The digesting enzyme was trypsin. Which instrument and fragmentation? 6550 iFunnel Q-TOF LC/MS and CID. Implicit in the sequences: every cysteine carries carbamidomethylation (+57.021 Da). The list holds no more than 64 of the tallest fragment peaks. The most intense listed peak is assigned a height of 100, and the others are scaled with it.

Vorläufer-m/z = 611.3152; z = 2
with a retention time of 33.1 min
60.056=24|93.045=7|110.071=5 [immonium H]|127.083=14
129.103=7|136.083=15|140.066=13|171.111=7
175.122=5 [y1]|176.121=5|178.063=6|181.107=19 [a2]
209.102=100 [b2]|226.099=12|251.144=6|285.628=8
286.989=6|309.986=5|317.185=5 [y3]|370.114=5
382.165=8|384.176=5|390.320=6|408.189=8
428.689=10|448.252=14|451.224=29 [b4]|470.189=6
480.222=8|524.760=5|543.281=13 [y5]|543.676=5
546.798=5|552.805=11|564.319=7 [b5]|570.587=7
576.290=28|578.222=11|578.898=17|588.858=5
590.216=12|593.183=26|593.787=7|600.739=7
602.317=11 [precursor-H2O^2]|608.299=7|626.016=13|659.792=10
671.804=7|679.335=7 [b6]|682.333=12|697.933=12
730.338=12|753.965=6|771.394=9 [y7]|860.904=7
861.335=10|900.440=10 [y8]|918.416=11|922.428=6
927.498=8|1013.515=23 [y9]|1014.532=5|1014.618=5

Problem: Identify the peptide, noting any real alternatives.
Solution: AHIEIDPEAAR - 99%

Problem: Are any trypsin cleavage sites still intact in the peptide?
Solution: None were missed.

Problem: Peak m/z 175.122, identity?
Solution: It is y1 at m/z 175.122: the last residue (R), charge 1+.

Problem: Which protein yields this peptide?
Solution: 65-kDa microtubule-associated protein 1 (L484_012448, W9R8X5, Morus notabilis), residues 433 to 443.

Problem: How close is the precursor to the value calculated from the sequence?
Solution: The mass error is +0.7 ppm, as the calculated m/z is 611.3148.